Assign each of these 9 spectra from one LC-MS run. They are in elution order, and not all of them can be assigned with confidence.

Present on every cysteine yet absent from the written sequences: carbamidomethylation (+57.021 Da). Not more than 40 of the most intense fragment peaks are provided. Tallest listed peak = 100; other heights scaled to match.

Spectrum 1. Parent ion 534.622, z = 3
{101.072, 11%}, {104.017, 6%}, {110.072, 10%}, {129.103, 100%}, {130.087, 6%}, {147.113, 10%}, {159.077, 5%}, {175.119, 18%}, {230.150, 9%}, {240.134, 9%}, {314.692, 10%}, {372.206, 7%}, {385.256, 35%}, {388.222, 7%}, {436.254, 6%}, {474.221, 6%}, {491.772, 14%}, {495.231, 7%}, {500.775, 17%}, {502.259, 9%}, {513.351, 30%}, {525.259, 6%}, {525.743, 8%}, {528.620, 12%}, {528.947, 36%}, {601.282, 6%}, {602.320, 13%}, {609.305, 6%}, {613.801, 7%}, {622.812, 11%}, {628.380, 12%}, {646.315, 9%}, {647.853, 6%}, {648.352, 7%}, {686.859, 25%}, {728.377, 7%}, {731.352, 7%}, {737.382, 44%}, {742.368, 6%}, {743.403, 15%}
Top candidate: KTKEDEKDDKPIR
Probability: 0.99
Annotation: 175.119 is y1; 385.256 is y3; 513.351 is y4; 628.380 is y5; 314.692 is y5++; 743.403 is y6; 372.206 is y6++; 436.254 is y7++; 500.775 is y8++; 622.812 is y10++; 686.859 is y11++; 737.382 is y12++; 230.150 is b2; 602.320 is b5; 731.352 is b6; 609.305 is b10++; 491.772 is y8-H2O++; 613.801 is y10-H2O++; 728.377 is y12-H2O++; 528.620 is precursor-H2O+++; 528.947 is precursor-NH3+++; 474.221 is internal TKED

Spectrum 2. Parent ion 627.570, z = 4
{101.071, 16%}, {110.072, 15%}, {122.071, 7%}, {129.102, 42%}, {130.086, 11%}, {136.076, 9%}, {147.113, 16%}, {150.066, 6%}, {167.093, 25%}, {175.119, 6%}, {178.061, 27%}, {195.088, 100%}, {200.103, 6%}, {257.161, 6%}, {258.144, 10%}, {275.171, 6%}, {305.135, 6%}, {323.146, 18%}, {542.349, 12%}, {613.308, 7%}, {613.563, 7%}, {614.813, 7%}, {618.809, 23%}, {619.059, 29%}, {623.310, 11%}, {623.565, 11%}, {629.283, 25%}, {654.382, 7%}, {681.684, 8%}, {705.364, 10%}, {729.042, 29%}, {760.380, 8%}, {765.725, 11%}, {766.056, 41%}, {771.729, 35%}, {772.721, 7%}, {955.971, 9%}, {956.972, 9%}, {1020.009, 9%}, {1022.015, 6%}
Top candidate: GHQAALGLMERDQDRGQQLQQK
Probability: 0.90
Annotation: 147.113 is y1; 275.171 is y2; 1022.015 is y17++; 681.684 is y17+++; 705.364 is y18+++; 729.042 is y19+++; 771.729 is y20+++; 195.088 is b2; 323.146 is b3; 129.102 is y1-H2O; 130.086 is y1-NH3; 257.161 is y2-H2O; 258.144 is y2-NH3; 956.972 is y16-NH3++; 305.135 is b3-H2O; 167.093 is a2; 623.310 is precursor-NH3++++; 200.103 is internal QA; 101.071 is Q immonium; 110.072 is H immonium; 623.565 is precursor-NH3++++ M+1

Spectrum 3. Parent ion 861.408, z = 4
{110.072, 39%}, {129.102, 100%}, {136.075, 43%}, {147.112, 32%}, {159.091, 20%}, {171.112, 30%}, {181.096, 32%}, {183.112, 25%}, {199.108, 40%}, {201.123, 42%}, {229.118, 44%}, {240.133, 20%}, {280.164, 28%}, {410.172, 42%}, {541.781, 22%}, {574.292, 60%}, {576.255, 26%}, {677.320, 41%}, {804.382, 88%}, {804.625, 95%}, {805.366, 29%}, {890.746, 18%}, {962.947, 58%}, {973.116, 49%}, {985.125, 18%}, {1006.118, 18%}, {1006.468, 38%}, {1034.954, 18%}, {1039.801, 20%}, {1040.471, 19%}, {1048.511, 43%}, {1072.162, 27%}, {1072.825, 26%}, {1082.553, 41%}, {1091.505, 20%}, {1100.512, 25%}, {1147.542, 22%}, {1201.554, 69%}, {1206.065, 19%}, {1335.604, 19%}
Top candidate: IDPTVTM[Oxidation]MQVEEKPDVTYSDVGGCKEQIEK
Probability: 0.45
Not ruled out: IDPTVTMM[Oxidation]QVEEKPDVTYSDVGGCKEQIEK, 0.45
Annotation for the first candidate: 147.112 is y1; 1048.511 is y9; 574.292 is y10++; 962.947 is y17++; 1091.505 is y19++; 973.116 is y25+++; 1006.118 is y26+++; 1039.801 is y27+++; 1072.162 is y28+++; 804.382 is y28++++; 229.118 is b2; 129.102 is y1-H2O; 1147.542 is y20-NH3++; 201.123 is a2; 136.075 is Y immonium

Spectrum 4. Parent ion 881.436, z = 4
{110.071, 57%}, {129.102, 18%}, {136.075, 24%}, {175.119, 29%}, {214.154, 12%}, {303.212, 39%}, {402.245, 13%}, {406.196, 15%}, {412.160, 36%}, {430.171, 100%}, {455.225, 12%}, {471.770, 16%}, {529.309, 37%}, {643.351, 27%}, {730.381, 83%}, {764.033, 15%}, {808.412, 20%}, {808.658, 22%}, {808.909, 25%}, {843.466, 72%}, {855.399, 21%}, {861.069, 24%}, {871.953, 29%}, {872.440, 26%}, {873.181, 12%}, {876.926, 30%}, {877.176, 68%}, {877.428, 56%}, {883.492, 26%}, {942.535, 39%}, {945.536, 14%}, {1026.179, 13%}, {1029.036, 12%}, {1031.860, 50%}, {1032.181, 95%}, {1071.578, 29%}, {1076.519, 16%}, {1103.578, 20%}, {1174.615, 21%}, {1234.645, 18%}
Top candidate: EYHPDKNPNAGDKFKEISFAYEVLSNPEKR
Probability: 0.90
Annotation: 175.119 is y1; 303.212 is y2; 529.309 is y4; 643.351 is y5; 730.381 is y6; 843.466 is y7; 942.535 is y8; 471.770 is y8++; 1071.578 is y9; 1234.645 is y10; 1029.036 is y17++; 1031.860 is y27+++; 808.412 is y28++++; 430.171 is b3; 861.069 is b22+++; 412.160 is b3-H2O; 876.926 is precursor-H2O++++; 877.176 is precursor-NH3++++; 455.225 is internal PDKN; 110.071 is H immonium; 136.075 is Y immonium; 808.658 is y28++++ M+1; 808.909 is y28++++ M+2; 877.428 is precursor-NH3++++ M+1

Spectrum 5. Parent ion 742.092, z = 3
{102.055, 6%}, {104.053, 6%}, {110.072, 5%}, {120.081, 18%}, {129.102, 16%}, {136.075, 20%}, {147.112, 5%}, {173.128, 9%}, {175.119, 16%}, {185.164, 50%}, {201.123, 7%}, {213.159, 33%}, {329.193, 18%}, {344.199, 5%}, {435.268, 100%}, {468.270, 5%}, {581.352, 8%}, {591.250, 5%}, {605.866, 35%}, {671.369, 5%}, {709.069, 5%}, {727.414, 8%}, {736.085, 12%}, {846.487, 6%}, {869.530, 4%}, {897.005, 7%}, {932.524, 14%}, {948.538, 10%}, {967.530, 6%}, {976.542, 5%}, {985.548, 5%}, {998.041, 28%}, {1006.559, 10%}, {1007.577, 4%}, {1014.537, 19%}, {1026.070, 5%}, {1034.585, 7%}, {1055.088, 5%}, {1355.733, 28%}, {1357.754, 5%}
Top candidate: VIMATNRIDILDSALLRPGR
Probability: 0.90
Annotation: 175.119 is y1; 329.193 is y3; 869.530 is y8; 435.268 is y8++; 605.866 is y11++; 1006.559 is y18++; 671.369 is y18+++; 709.069 is y19+++; 213.159 is b2; 344.199 is b3; 1014.537 is b9; 1355.733 is b12; 948.538 is b17++; 468.270 is y4-NH3; 581.352 is y5-NH3; 967.530 is y9-NH3; 846.487 is y15-NH3++; 897.005 is y16-NH3++; 932.524 is y17-NH3++; 998.041 is y18-NH3++; 185.164 is a2; 736.085 is precursor-H2O+++; 104.053 is M immonium

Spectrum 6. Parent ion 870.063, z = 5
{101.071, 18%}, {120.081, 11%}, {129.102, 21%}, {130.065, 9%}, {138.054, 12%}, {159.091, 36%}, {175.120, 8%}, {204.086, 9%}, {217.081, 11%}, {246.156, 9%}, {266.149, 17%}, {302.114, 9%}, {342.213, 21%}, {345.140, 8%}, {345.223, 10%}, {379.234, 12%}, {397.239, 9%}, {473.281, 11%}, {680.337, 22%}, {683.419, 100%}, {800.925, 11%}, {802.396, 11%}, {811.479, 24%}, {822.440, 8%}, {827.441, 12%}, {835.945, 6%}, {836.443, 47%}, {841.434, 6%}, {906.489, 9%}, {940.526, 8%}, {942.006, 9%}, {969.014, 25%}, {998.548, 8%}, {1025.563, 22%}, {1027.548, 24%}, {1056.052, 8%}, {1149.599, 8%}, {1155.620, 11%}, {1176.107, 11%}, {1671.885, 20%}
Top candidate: KIN[Deamidated]ELTGIKESDTGLAPPALWDLAADKQTLQSEQPLQVAR
Probability: 0.90
Annotation: 175.120 is y1; 246.156 is y2; 345.223 is y3; 473.281 is y4; 683.419 is y6; 342.213 is y6++; 811.479 is y7; 940.526 is y8; 1027.548 is y9; 1155.620 is y10; 906.489 is y16++; 942.006 is y17++; 998.548 is y18++; 1056.052 is y19++; 800.925 is b15++; 1671.885 is b16; 836.443 is b16++; 969.014 is b19++; 1025.563 is b20++; 1176.107 is b22++; 827.441 is b16-H2O++; 217.081 is internal ES; 266.149 is internal APP; 302.114 is internal WD; 345.140 is internal QSE; 379.234 is internal LAPP; 680.337 is internal PPALWD; 101.071 is Q immonium; 159.091 is W immonium

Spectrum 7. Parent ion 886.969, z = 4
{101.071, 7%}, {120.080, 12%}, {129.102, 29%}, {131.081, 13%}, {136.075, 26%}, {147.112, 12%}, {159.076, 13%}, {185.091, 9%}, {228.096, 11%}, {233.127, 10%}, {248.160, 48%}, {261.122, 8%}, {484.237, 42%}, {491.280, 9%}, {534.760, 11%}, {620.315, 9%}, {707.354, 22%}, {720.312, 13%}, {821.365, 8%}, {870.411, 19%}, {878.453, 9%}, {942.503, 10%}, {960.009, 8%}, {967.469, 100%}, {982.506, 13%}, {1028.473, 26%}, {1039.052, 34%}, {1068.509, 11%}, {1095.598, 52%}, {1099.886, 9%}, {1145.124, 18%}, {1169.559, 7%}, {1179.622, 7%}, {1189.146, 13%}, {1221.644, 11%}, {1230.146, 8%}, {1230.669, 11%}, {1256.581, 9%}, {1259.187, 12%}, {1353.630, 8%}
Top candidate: GTSYQSPHGIPIDLLDRLLIVSTTPYSEKDTK
Probability: 0.99
Annotation: 147.112 is y1; 248.160 is y2; 491.280 is y4; 620.315 is y5; 707.354 is y6; 870.411 is y7; 967.469 is y8; 484.237 is y8++; 1068.509 is y9; 534.760 is y9++; 1169.559 is y10; 1256.581 is y11; 1259.187 is y22++; 159.076 is b2; 1028.473 is b10; 1353.630 is b13; 982.506 is b18++; 1039.052 is b19++; 1095.598 is b20++; 1145.124 is b21++; 1099.886 is b30+++; 129.102 is y1-H2O; 228.096 is b3-H2O; 1179.622 is b22-H2O++; 1230.146 is b23-H2O++; 1230.669 is b23-NH3++; 131.081 is a2; 185.091 is internal SP; 233.127 is internal PY-CO; 261.122 is internal PY; 720.312 is internal PYSEKD; 101.071 is Q immonium; 136.075 is Y immonium

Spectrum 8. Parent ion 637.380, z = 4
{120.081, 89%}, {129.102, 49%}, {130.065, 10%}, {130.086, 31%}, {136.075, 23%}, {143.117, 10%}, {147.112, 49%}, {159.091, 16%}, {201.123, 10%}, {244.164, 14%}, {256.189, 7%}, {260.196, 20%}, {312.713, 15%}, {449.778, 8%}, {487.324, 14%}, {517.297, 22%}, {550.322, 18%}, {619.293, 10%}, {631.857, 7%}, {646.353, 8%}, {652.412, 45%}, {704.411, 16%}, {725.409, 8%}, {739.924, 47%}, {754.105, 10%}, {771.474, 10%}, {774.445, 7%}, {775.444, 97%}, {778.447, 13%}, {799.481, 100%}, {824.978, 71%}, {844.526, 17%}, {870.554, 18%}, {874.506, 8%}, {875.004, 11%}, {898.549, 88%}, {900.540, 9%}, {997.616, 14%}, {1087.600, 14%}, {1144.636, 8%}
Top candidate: [Acetyl]-ALLRGVFVVAAKRTPFGAYGGLLK
Probability: 0.90
Annotation: 147.112 is y1; 260.196 is y2; 487.324 is y5; 244.164 is y5++; 778.447 is y8; 704.411 is y13++; 739.924 is y14++; 775.444 is y15++; 517.297 is y15+++; 824.978 is y16++; 550.322 is y16+++; 874.506 is y17++; 652.412 is b6; 799.481 is b7; 898.549 is b8; 449.778 is b8++; 997.616 is b9; 725.409 is b21+++; 129.102 is y1-H2O; 130.086 is y1-NH3; 870.554 is a8; 120.081 is F immonium; 136.075 is Y immonium; 875.004 is y17++ M+1

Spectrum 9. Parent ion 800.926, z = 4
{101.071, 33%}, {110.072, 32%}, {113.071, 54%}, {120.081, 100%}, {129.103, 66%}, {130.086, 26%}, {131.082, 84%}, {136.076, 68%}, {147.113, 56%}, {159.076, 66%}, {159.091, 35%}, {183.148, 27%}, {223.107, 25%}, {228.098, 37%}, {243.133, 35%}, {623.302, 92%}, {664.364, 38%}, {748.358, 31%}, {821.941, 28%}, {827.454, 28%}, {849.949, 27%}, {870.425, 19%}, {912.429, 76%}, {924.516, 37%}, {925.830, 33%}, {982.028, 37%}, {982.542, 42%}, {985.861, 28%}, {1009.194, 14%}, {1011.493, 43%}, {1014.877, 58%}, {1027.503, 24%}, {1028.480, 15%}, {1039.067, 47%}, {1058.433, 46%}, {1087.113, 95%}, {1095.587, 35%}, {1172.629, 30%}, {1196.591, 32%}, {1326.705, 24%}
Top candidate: GTSYQSPHGIPIDLLDRLLIVSTTPYSEK
Probability: 0.90
Annotation: 147.113 is y1; 623.302 is y5; 912.429 is y8; 1011.493 is y9; 924.516 is y16++; 982.028 is y17++; 1087.113 is y19++; 827.454 is y22+++; 985.861 is y26+++; 1014.877 is y27+++; 159.076 is b2; 1028.480 is b10; 1039.067 is b19++; 1095.587 is b20++; 129.103 is y1-H2O; 130.086 is y1-NH3; 228.098 is b3-H2O; 131.082 is a2; 101.071 is Q immonium; 110.072 is H immonium; 136.076 is Y immonium

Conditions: In terms of species, the sample is from Homo sapiens. The sample: material: ejaculated spermatozoa. Proteolysis: trypsin. Fragmentation was carried out by HCD.